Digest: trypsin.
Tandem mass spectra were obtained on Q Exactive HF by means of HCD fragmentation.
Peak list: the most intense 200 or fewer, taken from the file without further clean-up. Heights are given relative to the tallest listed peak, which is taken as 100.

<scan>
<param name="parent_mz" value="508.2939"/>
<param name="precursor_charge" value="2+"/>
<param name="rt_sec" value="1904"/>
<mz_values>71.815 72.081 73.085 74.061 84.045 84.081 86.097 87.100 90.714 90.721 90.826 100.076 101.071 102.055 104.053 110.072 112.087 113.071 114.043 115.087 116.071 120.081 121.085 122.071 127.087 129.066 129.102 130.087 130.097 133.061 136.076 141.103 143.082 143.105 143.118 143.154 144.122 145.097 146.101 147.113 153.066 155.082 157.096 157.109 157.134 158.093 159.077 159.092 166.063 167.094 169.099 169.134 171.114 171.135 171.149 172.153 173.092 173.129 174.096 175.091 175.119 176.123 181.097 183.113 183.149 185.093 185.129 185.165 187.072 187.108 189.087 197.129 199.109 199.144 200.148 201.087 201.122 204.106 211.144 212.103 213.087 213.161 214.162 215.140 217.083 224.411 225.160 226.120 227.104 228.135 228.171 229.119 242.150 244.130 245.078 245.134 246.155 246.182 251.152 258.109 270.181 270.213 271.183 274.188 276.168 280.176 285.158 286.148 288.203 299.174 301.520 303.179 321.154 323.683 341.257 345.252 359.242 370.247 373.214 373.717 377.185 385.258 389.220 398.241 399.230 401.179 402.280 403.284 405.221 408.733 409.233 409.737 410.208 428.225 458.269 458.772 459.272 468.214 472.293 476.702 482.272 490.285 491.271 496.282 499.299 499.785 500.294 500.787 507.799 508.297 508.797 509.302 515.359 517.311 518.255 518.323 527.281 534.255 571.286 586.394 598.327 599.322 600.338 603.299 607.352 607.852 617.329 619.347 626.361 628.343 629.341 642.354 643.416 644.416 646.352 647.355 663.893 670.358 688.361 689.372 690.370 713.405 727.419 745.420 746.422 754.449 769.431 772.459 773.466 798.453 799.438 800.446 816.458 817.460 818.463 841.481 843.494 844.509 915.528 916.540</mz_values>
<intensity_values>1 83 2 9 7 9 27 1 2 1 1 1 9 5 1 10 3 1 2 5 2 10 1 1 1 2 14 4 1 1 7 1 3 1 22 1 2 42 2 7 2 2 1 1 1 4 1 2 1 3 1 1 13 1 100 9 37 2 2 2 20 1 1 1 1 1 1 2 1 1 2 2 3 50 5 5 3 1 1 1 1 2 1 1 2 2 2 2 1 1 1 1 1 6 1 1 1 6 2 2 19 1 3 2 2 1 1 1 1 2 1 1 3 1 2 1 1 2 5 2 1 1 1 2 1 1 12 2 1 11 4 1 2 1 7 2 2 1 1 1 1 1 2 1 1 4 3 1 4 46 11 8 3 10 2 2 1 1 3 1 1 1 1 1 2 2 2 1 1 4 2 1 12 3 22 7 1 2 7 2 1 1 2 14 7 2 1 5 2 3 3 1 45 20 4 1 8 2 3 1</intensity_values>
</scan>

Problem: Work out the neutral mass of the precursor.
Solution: That works out to 1014.573 Da: (m/z − 1.00728) × 2.

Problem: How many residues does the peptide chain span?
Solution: Residues: 11.

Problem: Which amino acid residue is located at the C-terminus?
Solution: That is lysine (K).

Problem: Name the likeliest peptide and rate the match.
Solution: TAAEGALGVVK
Conf.: very high
Other contenders: none in contention

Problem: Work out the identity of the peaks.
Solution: immonium V 72.081, precursor^2 508.297, a2 145.097, b2 173.092, immonium L/I 86.097, LGV internal 270.181, y1-18 129.102, y7 643.416, precursor^2+i 508.797, immonium K-17 84.081, a1 74.061, y9 843.494, precursor^2+2i 509.302, y1 147.113, immonium E-18 84.045, b3 244.130, y2 246.182, immonium E 102.055, y8 772.459, y1-17 130.087, precursor-17^2 499.785, y5 515.359, LGV internal+i 271.183, y7+i 644.416, immonium V+i 73.085, b2-18 155.082, AEG internal 258.109, a2+i 146.101, b3-18 226.120, b2+i 174.096, y8-18 754.449, GALG internal 299.174, y8+i 773.466, immonium L/I+i 87.100, y6 586.394, y2-18 228.171, b3+i 245.134, GAL internal 242.150, y3 345.252

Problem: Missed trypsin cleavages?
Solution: No missed cleavages.

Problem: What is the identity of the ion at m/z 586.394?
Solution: The ion observed at m/z 586.394 is y6. It represents the last 6 residues (ALGVVK), charge 1+.

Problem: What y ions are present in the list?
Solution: y1, y2, y3, y5, y6, y7, y8 and y9.

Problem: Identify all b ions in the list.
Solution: b2 and b3.